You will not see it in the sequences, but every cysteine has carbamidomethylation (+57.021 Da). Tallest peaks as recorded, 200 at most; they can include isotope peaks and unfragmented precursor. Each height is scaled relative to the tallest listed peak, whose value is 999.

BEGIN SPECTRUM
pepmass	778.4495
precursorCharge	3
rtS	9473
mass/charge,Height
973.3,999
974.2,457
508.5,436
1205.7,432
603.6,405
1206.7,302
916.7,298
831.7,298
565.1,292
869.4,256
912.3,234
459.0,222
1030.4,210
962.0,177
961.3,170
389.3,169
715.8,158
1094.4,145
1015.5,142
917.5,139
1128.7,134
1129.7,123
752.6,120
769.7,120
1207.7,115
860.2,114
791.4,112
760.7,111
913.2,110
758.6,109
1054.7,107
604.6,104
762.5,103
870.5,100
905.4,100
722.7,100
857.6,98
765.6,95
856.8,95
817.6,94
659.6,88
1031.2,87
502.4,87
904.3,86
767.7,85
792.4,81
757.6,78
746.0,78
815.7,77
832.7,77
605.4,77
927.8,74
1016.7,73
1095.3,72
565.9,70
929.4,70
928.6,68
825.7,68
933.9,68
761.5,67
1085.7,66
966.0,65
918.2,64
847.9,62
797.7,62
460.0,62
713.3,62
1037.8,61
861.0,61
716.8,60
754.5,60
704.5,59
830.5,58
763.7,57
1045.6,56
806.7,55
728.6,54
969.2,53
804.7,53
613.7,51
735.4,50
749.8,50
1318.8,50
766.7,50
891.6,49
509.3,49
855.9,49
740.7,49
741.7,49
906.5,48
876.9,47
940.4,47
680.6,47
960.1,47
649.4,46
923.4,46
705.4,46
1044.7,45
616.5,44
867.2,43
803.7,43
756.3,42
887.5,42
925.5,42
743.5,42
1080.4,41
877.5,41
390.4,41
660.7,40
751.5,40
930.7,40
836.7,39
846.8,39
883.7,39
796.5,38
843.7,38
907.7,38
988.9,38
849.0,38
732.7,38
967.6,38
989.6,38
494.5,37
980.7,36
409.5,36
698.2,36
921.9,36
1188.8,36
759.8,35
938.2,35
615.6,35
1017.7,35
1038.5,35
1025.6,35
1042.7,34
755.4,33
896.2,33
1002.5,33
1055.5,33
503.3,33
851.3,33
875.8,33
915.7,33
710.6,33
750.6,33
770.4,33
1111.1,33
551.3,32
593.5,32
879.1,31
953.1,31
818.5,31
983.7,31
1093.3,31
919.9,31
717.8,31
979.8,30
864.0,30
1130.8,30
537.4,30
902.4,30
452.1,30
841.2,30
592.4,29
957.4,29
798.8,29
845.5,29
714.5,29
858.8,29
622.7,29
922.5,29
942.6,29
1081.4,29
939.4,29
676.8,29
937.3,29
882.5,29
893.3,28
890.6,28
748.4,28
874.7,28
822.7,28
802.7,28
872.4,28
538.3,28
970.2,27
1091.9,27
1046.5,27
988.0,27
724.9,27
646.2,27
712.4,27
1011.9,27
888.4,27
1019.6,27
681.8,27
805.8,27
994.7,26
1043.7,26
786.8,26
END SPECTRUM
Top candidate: IHLLDPQVVIPAFQFLLNQK, probability 0.99
Elemental formula: C112H177N27O27
Calculated monoisotopic mass: 2332.3307 Da
Error: -1.7 ppm
Explained intensity: 33%
Backbone bonds with an ion: 12 of 19
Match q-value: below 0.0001
Observed mass: 2332.327 Da
Stretches of unproven order: I1-D5, P6-Q7, P11-F13
Peaks accounted for:
389.3 y3
390.4 y3 M+1
459.0 b8 2+
502.4 y4
503.3 y4 M+1
508.5 b9 2+
565.1 b10 2+
592.4 b5
603.6 y10 2+
722.7 b13 2+
762.5 y6
817.6 b7
818.5 b7 M+1
860.2 b15 2+
890.6 y7
916.7 b16 2+ or b8
973.3 b17 2+
1015.5 b9
1016.7 b9 M+1
1030.4 b18 2+
1094.4 b19 2+
1128.7 b10
1205.7 y10
1206.7 y10 M+1
1318.8 y11

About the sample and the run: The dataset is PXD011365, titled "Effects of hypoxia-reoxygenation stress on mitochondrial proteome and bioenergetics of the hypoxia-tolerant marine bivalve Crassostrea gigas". Material from Magallana gigas was analysed. Sample details: material: gill mitochondria; extract: phosphoprotein-enriched mitochondrial proteins. Cleaved with trypsin. Fragmentation type: CID. Fragment tolerance: 0.5 m/z.